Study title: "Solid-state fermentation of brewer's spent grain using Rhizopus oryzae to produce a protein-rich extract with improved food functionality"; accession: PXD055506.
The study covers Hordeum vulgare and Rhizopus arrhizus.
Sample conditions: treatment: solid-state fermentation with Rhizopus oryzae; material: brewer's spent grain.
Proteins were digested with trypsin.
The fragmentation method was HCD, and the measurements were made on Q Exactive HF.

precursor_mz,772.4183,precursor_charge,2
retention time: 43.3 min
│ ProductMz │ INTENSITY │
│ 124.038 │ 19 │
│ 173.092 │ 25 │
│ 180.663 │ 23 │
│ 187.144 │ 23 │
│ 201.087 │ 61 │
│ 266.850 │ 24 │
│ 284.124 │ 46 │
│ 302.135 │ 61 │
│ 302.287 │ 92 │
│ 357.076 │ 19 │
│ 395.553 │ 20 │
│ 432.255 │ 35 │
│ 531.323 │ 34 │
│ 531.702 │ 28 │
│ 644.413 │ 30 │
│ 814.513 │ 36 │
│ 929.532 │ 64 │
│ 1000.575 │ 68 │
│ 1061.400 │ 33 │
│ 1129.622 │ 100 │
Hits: {"AETIEADAVLVSIGR": "99%"}
Modifications: none; Elemental formula: C66H114N18O24; Precursor error: -2.1 ppm; Measured neutral mass: 1542.822 Da; Residues the ladder does not order: A1-E2, A8-V9, S12-R15
Interpreted peaks:
| m/z | ion |
|---|---|
| 1129.622 | y11 |
| 1000.575 | y10 |
| 929.532 | y9 |
| 201.087 | b2 |
| 302.135 | b3 |
| 284.124 | b3-H2O |
| 814.513 | y8 |
| 432.255 | y4 |
| 531.323 | y5 |
| 644.413 | y6 |
| 173.092 | a2 |